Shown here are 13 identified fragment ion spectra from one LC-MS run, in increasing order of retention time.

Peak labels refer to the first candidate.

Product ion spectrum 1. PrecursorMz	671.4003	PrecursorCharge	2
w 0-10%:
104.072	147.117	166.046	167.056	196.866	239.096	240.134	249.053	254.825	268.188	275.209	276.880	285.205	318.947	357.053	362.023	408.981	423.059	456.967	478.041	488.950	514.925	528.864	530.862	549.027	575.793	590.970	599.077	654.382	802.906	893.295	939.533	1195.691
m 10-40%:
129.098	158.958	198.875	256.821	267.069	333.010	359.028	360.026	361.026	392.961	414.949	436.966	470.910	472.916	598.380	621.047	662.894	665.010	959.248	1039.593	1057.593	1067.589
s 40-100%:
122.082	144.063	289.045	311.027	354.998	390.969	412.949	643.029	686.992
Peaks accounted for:
y2	275.209
b2	285.205
parent-17(2+)	662.894
b8	939.533
y9-18	1039.593
y9	1057.593
b9	1067.589
b10	1195.691
Best match: KRPVQQTTQKK 90%
Error: -2.1 ppm
Intensity explained: 7%
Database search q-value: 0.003
Neutral mass: 1340.786 Da

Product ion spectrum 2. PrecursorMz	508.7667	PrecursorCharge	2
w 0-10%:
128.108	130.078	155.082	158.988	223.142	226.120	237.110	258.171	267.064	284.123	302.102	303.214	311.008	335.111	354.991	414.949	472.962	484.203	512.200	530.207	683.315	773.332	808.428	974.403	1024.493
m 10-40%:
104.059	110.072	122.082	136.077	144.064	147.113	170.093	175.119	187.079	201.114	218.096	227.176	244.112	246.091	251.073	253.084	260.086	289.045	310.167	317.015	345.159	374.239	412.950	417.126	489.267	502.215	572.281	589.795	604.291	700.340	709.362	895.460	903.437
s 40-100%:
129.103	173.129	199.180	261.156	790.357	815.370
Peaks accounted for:
y1-18	129.103
y1	147.113
a2	199.180
b2	227.176
y2	261.156
y3	374.239
int(GEDD)	417.126
y4	489.267
y5	604.291
y7-17	773.332
y7	790.357
y8	903.437
Best match: LIGEDDINK 99%
Error: +0.3 ppm
Intensity explained: 36%
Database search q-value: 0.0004
Neutral mass: 1015.519 Da

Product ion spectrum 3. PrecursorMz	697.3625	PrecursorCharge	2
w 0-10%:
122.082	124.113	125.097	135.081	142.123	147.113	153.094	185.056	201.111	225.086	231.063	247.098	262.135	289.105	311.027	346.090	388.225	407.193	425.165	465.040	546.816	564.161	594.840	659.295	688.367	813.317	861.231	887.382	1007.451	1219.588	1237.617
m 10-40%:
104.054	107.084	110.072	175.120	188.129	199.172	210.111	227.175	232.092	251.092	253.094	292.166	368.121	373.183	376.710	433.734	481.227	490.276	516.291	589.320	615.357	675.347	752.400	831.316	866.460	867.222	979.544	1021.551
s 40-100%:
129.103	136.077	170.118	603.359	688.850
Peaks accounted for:
y1	175.120
b3	373.183
parent-18(2+)	688.367
parent-17(2+)	688.850
b9	1007.451
y9	1021.551
b11	1219.588
y11	1237.617
Best match: RTDSNFNATVLR 90%
Error: -0.4 ppm
Intensity explained: 13%
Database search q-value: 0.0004
Neutral mass: 1392.710 Da

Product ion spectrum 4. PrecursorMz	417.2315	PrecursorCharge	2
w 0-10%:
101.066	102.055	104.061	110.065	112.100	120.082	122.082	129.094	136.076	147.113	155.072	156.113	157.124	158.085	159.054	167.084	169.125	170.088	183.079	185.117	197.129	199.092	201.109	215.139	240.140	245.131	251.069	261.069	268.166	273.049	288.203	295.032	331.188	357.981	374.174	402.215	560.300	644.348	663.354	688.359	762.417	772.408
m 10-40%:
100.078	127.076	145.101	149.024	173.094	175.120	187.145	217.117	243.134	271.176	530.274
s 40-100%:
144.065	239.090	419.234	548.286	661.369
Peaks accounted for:
Imm-E	102.055
b2	173.094
y1	175.120
b3-18	268.166
y2-17	271.176
y2	288.203
y5(2+)	331.188
int(IEM)	374.174
y3-17	402.215
y4-18	530.274
y4	548.286
y5-17	644.348
y5	661.369
y6	762.417
Best match: ATIEMIR 98%
Error: +0.9 ppm
Intensity explained: 40%
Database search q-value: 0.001
Neutral mass: 832.448 Da

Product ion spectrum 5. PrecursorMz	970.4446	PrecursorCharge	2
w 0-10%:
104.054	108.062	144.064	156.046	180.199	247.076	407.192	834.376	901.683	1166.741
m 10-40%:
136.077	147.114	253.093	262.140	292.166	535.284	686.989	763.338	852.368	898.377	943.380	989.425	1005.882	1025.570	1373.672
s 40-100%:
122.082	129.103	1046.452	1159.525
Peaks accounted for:
Imm-Y	136.077
y5	535.284
b8-18	763.338
y8	852.368
y9	989.425
y10	1046.452
y11	1159.525
y13	1373.672
Best match: ATGCYATIIGHSDDGTTTR 90%
Error: +0.3 ppm
Intensity explained: 51%
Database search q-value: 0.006
Neutral mass: 1938.875 Da

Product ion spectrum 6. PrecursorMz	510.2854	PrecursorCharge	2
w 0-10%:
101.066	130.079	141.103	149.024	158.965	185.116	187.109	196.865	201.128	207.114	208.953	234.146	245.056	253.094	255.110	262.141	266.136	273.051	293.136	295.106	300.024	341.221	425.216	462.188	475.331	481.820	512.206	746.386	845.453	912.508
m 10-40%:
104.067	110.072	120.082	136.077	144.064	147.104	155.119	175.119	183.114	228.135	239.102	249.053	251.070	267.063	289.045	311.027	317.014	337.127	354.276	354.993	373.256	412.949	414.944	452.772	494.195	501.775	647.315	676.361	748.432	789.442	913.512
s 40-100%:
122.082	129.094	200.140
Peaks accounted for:
Imm-F	120.082
y1	175.119
b2-17	255.110
y3	373.256
y7(2+)	452.772
parent-17(2+)	501.775
b5	647.315
b6	746.386
y6	748.432
b7	845.453
Best match: DRFIDVVR 90%
Error: +0.3 ppm
Intensity explained: 14%
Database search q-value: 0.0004
Neutral mass: 1018.556 Da

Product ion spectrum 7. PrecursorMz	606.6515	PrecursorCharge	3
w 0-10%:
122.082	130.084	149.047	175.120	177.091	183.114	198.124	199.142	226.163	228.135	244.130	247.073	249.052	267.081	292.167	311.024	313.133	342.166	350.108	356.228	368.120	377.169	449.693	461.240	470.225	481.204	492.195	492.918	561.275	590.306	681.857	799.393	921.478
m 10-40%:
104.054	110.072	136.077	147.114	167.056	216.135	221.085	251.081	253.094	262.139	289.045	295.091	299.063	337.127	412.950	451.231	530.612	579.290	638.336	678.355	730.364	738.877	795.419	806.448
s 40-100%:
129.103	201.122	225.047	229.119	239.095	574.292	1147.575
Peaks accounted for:
y1	175.120
int(SK-18)	198.124
a2	201.122
int(SK)	216.135
int(LN)	228.135
b2	229.119
int(DK)	244.130
int(KVQ)	356.228
y3	451.231
y7(2+)	461.240
int(KPED)	470.225
y12(3+)	492.918
y13(3+)	530.612
y4-18	561.275
y9(2+)	574.292
y4	579.290
y10(2+)	638.336
y5	678.355
y11(2+)	681.857
y12-17(2+)	730.364
y12(2+)	738.877
y13(2+)	795.419
y6	806.448
y7	921.478
y9	1147.575
Best match: DLLNSKPEDKVQFER 99%
Error: +0.4 ppm
Intensity explained: 49%
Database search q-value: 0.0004
Neutral mass: 1816.933 Da

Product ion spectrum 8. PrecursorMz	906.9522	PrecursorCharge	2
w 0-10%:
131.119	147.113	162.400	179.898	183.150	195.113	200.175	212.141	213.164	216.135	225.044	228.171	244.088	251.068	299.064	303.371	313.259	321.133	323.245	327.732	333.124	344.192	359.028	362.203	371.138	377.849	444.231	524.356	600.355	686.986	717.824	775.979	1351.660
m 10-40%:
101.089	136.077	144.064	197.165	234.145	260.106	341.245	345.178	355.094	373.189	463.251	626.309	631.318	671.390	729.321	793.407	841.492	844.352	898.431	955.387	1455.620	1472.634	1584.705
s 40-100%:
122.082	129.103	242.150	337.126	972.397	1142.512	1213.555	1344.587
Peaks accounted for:
y1-18	129.103
Imm-Y	136.077
y1	147.113
a2	200.175
y2-18	216.135
b2	228.171
y2	234.145
int(LQ)	242.150
int(QM)	260.106
a3	313.259
b3-18	323.245
y3-18	344.192
y3-17	345.178
y3	362.203
int(LQM)	373.189
y4	463.251
b5	600.355
y5	626.309
b6	671.390
y6	729.321
b8	841.492
y7	844.352
parent-17(2+)	898.431
y8-17	955.387
y8	972.397
y10	1142.512
y11	1213.555
y12	1344.587
y13-17	1455.620
y13	1472.634
Best match: KVLQMAGIQDCYTQSK 99%
Error: -0.6 ppm
Intensity explained: 65%
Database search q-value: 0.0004
Neutral mass: 1811.890 Da

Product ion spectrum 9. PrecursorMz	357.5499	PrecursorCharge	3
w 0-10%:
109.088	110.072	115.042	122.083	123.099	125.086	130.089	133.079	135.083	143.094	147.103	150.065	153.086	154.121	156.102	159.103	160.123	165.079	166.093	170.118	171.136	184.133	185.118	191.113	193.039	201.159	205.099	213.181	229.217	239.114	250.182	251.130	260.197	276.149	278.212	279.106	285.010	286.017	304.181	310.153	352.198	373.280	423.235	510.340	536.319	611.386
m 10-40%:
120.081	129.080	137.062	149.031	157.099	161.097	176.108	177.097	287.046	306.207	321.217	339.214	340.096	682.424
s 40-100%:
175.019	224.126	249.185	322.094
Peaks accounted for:
Imm-H	110.072
Imm-F	120.081
y2	260.197
y3	373.280
y4	510.340
y5	611.386
y6	682.424
Best match: IAGFATHLLK 90%
Error: -0.5 ppm
Intensity explained: 10%
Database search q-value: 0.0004
Neutral mass: 1069.628 Da

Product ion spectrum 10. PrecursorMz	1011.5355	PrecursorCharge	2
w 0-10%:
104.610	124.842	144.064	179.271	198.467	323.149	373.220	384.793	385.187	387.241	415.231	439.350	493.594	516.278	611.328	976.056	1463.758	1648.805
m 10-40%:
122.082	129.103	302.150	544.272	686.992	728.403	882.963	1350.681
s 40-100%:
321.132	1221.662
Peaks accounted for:
int(PGF)	302.150
y3	373.220
int(PGFL)	415.231
int(PGFLE)	544.272
y11(2+)	611.328
y6	728.403
y16(2+)	882.963
y11	1221.662
y12	1350.681
y13	1463.758
Best match: KEPGFLEPLPADQVQPTR 90%
Error: -0.9 ppm
Intensity explained: 57%
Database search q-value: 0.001
Neutral mass: 2021.056 Da

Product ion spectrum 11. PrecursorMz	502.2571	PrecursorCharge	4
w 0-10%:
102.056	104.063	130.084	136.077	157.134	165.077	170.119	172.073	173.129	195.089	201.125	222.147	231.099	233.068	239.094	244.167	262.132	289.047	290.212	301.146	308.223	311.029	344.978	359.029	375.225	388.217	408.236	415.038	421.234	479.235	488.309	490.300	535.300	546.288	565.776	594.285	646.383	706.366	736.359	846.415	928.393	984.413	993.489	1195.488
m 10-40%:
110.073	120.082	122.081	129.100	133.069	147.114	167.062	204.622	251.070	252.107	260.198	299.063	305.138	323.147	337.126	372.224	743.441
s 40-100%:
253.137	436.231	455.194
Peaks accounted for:
Imm-E	102.056
Imm-H	110.073
Imm-F	120.082
y1-17	130.084
y1	147.114
b2	252.107
y2	260.198
b3-18	305.138
b3	323.147
y3	375.225
a4	408.236
b4	436.231
y4	488.309
b5	535.300
y9(2+)	565.776
y10(2+)	594.285
b7	706.366
y13(2+)	736.359
y7	846.415
y8	993.489
Best match: HNAIVGNIGHFDNEIDIK 99%
Error: -1.2 ppm
Intensity explained: 36%
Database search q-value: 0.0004
Neutral mass: 2004.999 Da

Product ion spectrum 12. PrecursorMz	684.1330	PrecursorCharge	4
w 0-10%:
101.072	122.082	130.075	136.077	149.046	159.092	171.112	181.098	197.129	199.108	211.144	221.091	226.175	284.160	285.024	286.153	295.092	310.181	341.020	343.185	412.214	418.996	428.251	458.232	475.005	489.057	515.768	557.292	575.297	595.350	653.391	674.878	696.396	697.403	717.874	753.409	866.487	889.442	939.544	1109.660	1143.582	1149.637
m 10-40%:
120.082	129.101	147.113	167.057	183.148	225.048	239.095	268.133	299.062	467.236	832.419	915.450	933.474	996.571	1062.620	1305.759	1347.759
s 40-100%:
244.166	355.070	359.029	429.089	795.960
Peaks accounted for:
Imm-Q	101.072
Imm-F	120.082
y1-18	129.101
y1	147.113
y2	244.166
int(SPV)	284.160
b6(2+)	343.185
b4	428.251
b8-18(2+)	458.232
b8(2+)	467.236
b9(2+)	515.768
b5	557.292
y12(2+)	653.391
int(PIKIED)	696.396
y15(2+)	795.960
b7	832.419
b8-18	915.450
b8	933.474
y8	939.544
y9	996.571
y10	1109.660
y12	1305.759
Best match: KAEVEQFTPIPTSPVLGPIKIEDPK 99%
Error: +1.0 ppm
Intensity explained: 35%
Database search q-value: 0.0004
Neutral mass: 2732.503 Da

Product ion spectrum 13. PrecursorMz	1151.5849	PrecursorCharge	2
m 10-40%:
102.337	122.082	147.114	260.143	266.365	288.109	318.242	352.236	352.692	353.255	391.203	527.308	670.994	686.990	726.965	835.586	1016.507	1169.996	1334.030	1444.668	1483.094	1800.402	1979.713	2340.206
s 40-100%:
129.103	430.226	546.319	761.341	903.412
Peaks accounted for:
y1-18	129.103
y1	147.114
b2	260.143
b5-18	527.308
y7	761.341
y9	903.412
y10	1016.507
y14	1444.668
Best match: MKTIAEALADELIAAANEDGQK 90%
Error: +1.3 ppm
Intensity explained: 33%
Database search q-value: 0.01
Neutral mass: 2301.155 Da

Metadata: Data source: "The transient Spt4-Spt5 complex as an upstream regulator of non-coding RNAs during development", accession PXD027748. The analysed material came from Paramecium tetraurelia. Recorded for this sample: material: whole-cell extract; time: beginning of sexual cycle (meiosis); medium: WGP medium, then starved; extract: anti-FLAG immunoprecipitate. Proteolysis: trypsin. Note that the instrument was Q Exactive.